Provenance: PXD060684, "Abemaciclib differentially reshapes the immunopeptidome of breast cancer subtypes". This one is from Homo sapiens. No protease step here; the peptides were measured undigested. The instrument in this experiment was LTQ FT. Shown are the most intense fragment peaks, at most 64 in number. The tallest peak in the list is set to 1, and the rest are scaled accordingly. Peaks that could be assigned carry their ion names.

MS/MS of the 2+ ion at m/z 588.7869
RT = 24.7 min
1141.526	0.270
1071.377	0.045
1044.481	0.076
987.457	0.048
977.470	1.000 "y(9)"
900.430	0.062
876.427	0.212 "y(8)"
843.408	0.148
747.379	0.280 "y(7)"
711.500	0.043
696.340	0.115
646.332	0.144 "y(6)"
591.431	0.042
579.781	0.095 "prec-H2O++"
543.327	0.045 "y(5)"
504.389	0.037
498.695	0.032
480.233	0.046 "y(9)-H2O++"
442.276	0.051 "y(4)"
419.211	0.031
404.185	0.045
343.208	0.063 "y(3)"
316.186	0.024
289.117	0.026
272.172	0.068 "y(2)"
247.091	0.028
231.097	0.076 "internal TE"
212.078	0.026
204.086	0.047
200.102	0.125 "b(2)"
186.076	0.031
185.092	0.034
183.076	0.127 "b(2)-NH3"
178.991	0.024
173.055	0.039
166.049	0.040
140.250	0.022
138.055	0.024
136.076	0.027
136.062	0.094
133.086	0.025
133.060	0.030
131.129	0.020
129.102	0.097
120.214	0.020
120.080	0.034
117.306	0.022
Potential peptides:
- AQTETCTVAPR, 0.99
Modified residues: none; Theoretical neutral mass: 1175.5605 Da; Mass error: -1.0 ppm; Matched intensity: 57%; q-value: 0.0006; Source protein: Trefoil factor 1 (TFF1, P04155); Organism: Homo sapiens; Neutral mass: 1175.559 Da
Likely interfering peptide: REPNQAFGSGN, charge 2, m/z 588.77; its peaks: y(1) 133.06, b(6) 696.34, b(7) 843.41, b(8) 900.43, b(9) 987.46, b(10) 1044.48